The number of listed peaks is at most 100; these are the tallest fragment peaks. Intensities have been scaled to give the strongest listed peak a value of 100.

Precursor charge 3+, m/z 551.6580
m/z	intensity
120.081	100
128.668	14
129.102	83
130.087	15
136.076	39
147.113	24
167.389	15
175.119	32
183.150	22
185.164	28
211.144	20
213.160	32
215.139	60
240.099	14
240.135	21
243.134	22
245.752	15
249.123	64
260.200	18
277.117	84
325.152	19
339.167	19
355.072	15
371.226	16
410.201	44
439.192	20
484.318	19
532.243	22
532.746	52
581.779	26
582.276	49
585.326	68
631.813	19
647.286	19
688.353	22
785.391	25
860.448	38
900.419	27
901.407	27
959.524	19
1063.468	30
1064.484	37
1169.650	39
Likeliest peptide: IEKLPLVDDQNKLK
Confidence: secure
Runners-up: none found
Modified residues: none
Theoretical neutral mass: 1651.9509 Da
Precursor error: +0.8 ppm
Share of listed intensity explained: 30%
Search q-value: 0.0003
Protein: Inosine-5'-monophosphate dehydrogenase (guaB, A0ABM5M3C1)
Protein's organism: Bacillus atrophaeus
Fragment annotation: 129.102: y1-H2O; 130.087: y1-NH3; 147.113: y1; 215.139: a2; 243.134: b2; 260.200: y2; 371.226: b3; 484.318: b4; 585.326: y10++; 860.448: y7; 959.524: y8; 1169.650: y10

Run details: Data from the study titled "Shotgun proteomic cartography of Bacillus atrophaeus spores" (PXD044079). This sample is of Bacillus atrophaeus ATCC 9372 origin. Conditions of this sample: strain: ATCC 9372; material: spores; extract: SDS-PAGE single band, trypsin digest. The sample was digested using trypsin. What were the spectra measured on? Q Exactive HF.